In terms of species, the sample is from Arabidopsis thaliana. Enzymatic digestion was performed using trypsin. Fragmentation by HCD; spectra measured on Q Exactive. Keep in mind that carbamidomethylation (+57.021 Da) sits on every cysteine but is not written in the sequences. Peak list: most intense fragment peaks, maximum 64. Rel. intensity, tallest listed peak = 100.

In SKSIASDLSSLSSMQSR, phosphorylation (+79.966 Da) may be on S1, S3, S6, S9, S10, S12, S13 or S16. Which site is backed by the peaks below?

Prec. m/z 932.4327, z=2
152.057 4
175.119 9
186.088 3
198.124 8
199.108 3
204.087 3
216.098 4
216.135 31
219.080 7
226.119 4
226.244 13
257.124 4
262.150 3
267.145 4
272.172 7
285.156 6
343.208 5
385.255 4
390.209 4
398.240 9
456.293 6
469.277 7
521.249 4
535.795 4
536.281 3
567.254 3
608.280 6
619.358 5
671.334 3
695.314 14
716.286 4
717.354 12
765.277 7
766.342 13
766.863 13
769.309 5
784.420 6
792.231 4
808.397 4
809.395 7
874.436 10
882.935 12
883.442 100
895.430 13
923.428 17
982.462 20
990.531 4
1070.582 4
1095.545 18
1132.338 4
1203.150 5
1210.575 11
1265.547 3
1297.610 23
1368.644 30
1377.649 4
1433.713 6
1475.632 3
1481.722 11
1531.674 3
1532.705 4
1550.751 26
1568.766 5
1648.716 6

The evidence from b_2 at 216.135 and y_15 at 1648.716 fits S3 and not S1. S3 fits y_12 at 1297.610, y_13 at 1368.644 and y_14 at 1481.722; the alternative, S6, fails to. y_9 at 982.462, y_12 at 1297.610 and y_13 at 1368.644 will fit S3 but will not fit S9. Site = S3; peptide = SKS[Phospho]IASDLSSLSSMQSR.

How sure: 0.95
Annotation: 883.442 [prec-H3PO4(2+)]; 216.135 [b_2]; 1368.644 [y_13]; 1550.751 [y_15-H3PO4]; 1297.610 [y_12]; 982.462 [y_9]; 1095.545 [y_10]; 923.428 [prec-H2O(2+)]; 695.314 [y_6]; 895.430 [y_8]; 1210.575 [y_11]; 1481.722 [y_14]; 175.119 [y_1]; 398.240 [b_4-H3PO4]; 198.124 [b_2-H2O]; 469.277 [b_5-H3PO4]; 219.080 [internal-SM]; 285.156 [b_3-H3PO4]; 784.420 [b_8-H3PO4]; 608.280 [y_5]; 1648.716 [y_15]; 769.309 [b_7]; 390.209 [y_3]; 808.397 [y_7]; 216.098 [internal-QS]; 521.249 [y_4]; 671.334 [b_7-H3PO4]; 262.150 [y_2]; 199.108 [b_2-NH3]; 536.281 [b_11-H3PO4(2+)]; 567.254 [b_5]